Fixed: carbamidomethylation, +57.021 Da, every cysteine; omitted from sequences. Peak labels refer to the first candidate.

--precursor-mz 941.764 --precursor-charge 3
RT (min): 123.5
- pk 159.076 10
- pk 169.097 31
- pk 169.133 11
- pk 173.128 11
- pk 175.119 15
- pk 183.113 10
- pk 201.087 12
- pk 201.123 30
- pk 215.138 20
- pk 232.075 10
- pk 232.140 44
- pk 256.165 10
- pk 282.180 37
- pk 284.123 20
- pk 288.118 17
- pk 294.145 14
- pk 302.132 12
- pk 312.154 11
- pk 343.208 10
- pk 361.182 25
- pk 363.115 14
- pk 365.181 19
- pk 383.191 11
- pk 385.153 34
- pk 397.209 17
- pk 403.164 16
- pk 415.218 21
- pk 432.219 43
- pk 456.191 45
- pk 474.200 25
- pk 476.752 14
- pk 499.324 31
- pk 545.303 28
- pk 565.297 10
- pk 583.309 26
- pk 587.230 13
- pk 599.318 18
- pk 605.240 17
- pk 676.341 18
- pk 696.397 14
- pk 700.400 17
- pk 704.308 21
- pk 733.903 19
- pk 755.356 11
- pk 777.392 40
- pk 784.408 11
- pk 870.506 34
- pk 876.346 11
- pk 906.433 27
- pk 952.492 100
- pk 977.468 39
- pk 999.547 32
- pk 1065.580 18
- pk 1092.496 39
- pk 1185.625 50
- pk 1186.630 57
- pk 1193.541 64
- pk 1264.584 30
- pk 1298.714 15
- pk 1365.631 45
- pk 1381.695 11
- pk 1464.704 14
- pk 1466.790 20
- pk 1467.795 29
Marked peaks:
mz,ion
1193.541,y(11)
456.191,b(4)-H2O
1365.631,y(13)
232.140,y(2)
432.219,y(4)
777.392,y(7)
977.468,y(9)
1092.496,y(10)
385.153,b(3)-H2O
1264.584,y(12)
545.303,y(5)
906.433,y(8)
474.200,b(4)
361.182,y(3)
704.308,b(6)
215.138,a(2)
284.123,int AET-H2O
676.341,y(6)
605.240,b(5)
288.118,int SAE
403.164,b(3)
175.119,y(1)
1464.704,y(14)
363.115,int CAM
587.230,b(5)-H2O
201.087,int AE
302.132,int AET
159.076,int SA
232.075,int CA
Match: EICAMVDGPVSAEVTATDAETMIAEGR
Certainty: very strong
Mods: only the fixed ones
Molecular formula: C115H191N31O45S3
Share of listed intensity explained: 49%
Bonds covered: 18 of 26
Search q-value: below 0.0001
From protein: Probable transaldolase (tal, Q5LNS5)
Protein positions: 45-71
Species: Ruegeria pomeroyi
Precursor neutral mass: 2822.270 Da
Order not fixed by the main ion series: E1-C3, D7-E13
Looks chimeric with: LSVDPALWEGLSNPAALK (2+), giving b(2) 201.123, b(4) 415.218, y(5) 499.324, b(6) 583.309, y(7) 700.400, y(9) 870.506, y(10) 999.547, y(11) 1185.625, y(12) 1298.714, y(14) 1466.790

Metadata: Species listed for the study: Alteromonas macleodii and Ruegeria pomeroyi DSS-3. Recorded for this sample: strain: DSS-3; material: cells; medium: acetate. Digest: trypsin. The mass spectrometer was Orbitrap Fusion.